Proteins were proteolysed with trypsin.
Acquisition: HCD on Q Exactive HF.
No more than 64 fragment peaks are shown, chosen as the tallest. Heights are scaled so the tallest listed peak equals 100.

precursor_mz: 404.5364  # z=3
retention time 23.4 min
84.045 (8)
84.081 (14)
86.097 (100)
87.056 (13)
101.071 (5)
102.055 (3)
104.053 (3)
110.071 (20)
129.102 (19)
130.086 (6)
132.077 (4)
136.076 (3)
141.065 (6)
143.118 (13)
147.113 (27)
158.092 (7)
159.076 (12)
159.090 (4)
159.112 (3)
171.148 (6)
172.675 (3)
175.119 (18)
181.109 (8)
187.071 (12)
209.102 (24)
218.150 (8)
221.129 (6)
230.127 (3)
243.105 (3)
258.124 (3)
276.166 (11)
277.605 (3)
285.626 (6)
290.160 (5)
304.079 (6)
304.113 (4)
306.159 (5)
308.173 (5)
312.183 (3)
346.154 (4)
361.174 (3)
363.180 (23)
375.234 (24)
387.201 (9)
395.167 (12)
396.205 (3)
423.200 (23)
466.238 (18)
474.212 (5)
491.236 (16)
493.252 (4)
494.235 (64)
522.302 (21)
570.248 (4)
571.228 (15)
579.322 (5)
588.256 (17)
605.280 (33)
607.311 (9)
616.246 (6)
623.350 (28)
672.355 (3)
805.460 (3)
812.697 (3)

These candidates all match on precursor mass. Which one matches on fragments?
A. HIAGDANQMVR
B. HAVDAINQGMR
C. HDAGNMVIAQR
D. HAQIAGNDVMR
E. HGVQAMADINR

B (HAVDAINQGMR). b and y ions with a match: 2 for A, 10 for B, 1 for C, 3 for D and 2 for E.

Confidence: secure
Ion assignments: 175.12 = y1; 306.16 = y2; 363.18 = y3; 491.24 = y4; 605.28 = y5; 209.10 = b2; 308.17 = b3; 423.20 = b4; 494.24 = b5; 607.31 = b6; 158.09 = y1-NH3; 346.15 = y3-NH3; 474.21 = y4-NH3; 588.26 = y5-NH3; 493.25 = y9-H2O^2; 290.16 = b3-H2O; 181.11 = a2; 466.24 = a5; 579.32 = a6; 159.08 = internal-DA-CO; 187.07 = internal-DA; 84.05 = Q-NH3 immonium; 86.10 = L/I immonium; 87.06 = N immonium; 101.07 = Q immonium; 104.05 = M immonium; 110.07 = H immonium